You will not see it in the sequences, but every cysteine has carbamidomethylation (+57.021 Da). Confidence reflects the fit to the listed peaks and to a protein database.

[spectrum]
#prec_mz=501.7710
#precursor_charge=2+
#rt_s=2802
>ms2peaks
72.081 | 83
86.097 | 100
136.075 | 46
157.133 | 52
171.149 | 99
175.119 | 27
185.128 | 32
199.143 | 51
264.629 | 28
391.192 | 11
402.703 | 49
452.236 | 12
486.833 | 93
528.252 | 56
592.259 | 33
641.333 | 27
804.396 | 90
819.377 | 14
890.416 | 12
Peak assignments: 175.119 [y1], 391.192 [y3], 528.252 [y4], 264.629 [y4^2], 641.333 [y5], 804.396 [y6], 402.703 [y6^2], 452.236 [y7^2], 199.143 [b2], 171.149 [a2], 72.081 [imm. V], 86.097 [imm. L/I], 136.075 [imm. Y]
Rank 1: VVYLHSER (0.99)
Mods: none
Formula: C45H71N13O13
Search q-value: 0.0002
Species: Pseudomonas putida
Neutral mass: 1001.527 Da
Residues whose order the peaks leave open: S6-E7

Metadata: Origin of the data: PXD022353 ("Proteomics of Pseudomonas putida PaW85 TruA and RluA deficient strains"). Taxonomy: Pseudomonas putida KT2440. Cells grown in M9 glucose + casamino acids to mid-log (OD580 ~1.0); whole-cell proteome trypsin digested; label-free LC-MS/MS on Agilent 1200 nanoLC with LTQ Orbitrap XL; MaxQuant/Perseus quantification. Recorded for this sample: strain: PaW85 (KT2440 isogenic); material: whole cells; genotype: rluA deletion; medium: M9 glucose + casamino acids; time: mid-log phase. Digested with trypsin. MS/MS acquired on LTQ Orbitrap XL.